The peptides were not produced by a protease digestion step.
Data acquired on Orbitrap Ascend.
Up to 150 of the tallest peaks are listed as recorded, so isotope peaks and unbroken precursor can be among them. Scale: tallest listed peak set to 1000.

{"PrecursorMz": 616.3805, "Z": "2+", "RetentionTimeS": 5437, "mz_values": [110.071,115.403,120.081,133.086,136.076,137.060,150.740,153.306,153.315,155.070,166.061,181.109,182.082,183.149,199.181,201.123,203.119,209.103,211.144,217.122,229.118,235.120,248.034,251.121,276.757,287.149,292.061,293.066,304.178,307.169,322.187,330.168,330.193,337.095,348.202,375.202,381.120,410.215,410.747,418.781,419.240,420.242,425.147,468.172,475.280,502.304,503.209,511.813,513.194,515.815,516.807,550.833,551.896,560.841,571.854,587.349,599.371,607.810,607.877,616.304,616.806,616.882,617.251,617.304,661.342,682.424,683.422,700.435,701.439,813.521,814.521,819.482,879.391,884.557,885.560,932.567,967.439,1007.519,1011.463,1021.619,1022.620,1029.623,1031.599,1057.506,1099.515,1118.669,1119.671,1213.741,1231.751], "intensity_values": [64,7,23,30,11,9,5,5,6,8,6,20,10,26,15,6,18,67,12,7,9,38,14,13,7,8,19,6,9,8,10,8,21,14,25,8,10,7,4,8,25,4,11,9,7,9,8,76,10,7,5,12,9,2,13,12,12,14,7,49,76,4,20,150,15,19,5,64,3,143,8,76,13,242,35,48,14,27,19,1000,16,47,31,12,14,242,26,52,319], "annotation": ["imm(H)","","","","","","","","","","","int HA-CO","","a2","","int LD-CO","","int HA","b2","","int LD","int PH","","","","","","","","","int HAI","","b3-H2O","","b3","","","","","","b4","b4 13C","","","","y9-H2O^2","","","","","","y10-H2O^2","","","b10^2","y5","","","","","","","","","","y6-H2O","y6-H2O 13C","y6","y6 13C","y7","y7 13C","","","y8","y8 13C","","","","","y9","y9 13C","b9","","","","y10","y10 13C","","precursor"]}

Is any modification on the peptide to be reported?
No, there is none to report.

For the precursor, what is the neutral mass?
With 1.00728 as the proton mass, (m/z − 1.00728) × 2 = 1230.746 Da.

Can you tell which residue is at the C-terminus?
Alanine [A].

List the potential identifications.
LPHAILRLDLA - 99%

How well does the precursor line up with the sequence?
Theoretical m/z = 616.3797, thus error = +1.3 ppm.

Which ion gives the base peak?
It is y9 at m/z 1021.619: the last 9 residues (HAILRLDLA), charge 1+.